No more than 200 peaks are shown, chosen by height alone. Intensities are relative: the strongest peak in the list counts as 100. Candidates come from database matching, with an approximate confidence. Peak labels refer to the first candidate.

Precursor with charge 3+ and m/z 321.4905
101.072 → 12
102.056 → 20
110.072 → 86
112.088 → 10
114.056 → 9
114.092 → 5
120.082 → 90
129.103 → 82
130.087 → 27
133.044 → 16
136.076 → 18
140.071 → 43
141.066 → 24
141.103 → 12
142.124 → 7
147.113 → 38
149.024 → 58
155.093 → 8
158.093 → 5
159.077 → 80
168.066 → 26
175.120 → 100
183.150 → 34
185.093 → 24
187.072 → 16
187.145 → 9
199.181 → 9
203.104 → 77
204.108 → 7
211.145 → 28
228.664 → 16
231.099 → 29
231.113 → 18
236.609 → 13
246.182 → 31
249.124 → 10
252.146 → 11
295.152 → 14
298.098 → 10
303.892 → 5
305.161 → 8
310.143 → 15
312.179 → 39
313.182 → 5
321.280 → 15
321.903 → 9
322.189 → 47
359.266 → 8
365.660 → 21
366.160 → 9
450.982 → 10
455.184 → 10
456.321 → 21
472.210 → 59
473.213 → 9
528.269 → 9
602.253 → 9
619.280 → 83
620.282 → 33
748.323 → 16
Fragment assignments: 175.120 is y(1) +R, 312.179 is y(2) +H, 472.210 is y(3) +C[Carbamidomethyl], 236.609 is y(3)++, 619.280 is y(4) +F, 310.143 is y(4)++, 748.323 is y(5) +E, 158.093 is y(1)-NH3, 295.152 is y(2)-NH3, 455.184 is y(3)-NH3, 602.253 is y(4)-NH3, 365.660 is y(5)-H2O++, 187.145 is a(2), 102.056 is Imm-E, 110.072 is Imm-H, 112.088 is Imm-R-NH3, 120.082 is Imm-F, 133.044 is Imm-C(cam), 313.182 is y(2) isotope, 366.160 is y(5)-H2O++ isotope, 473.213 is y(3) isotope, 620.282 is y(4) isotope
Plausible peptides:
1. ITEFC[Carbamidomethyl]HR, probability 99%
PTMs: carbamidomethylation on C5 | Matched intensity: 43% | Cleavages seen: 5 of 6 | Protein's organism: Equus caballus | Measured neutral mass: 961.450 Da

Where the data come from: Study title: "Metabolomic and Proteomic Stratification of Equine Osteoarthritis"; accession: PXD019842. Derived from Equus caballus. The sample: material: synovial fluid; extract: ProteoMiner depleted. Digestion protease: trypsin. These spectra were measured on Q Exactive.